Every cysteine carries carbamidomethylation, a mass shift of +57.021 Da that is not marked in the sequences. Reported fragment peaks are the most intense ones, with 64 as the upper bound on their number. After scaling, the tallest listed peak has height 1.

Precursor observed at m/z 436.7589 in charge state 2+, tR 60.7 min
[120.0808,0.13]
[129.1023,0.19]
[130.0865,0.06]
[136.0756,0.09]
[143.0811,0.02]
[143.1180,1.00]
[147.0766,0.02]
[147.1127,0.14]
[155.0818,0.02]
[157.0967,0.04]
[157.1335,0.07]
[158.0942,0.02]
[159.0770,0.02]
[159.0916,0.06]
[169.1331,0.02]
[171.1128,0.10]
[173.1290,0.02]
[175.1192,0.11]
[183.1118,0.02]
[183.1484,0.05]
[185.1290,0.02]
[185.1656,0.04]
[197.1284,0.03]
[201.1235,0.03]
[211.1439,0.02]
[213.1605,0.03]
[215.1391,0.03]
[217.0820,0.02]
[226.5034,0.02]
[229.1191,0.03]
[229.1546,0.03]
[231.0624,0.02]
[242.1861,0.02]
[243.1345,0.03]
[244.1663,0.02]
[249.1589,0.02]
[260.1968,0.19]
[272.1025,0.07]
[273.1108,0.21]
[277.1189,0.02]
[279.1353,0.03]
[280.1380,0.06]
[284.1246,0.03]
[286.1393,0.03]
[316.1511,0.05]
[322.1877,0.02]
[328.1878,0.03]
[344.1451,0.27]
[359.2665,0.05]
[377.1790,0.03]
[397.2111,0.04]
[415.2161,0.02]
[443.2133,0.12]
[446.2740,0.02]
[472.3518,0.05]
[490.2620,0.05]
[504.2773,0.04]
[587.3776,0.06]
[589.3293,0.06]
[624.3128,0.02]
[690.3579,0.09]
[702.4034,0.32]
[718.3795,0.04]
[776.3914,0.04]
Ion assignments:
ion	m/z
y1 +K	147.1127
y2 +L	260.1968
y3 +V	359.2665
y4 +L	472.3518
y5 +D	587.3776
y6 +D	702.4034
b2 +GI	171.1128
b3 +D	286.1393
y1-H2O	129.1023
y1-NH3	130.0865
y2-H2O	242.1861
a2	143.1180
int(LV-CO)	185.1656
int(ID-CO)	201.1235
int(LV)	213.1605
int(ID)	229.1191
int(DD)	231.0624
int(DLV)	328.1878
int(IDD)	344.1451
int(DDLV)	443.2133
Best match: GIDDLVLK
Match probability: 99%
PTMs: none
Calculated mass: 871.5015 Da
Precursor error: +2.0 ppm
Explained intensity: 60%
Cleavages seen: 6 of 7
Precursor neutral mass: 871.503 Da

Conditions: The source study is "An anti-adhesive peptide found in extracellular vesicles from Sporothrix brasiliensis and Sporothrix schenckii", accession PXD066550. The sample derives from Sporothrix sp. EVs lyophilized, bead-lysed in 8 M urea, reduced (DTT), alkylated (iodoacetamide), trypsin-digested, stage-tip desalted; nanoLC C18 90-min gradient on Orbitrap Exploris 480, DDA with HCD. Digestion was done with trypsin. The instrument in this experiment was Orbitrap Exploris 480; ions were fragmented by HCD.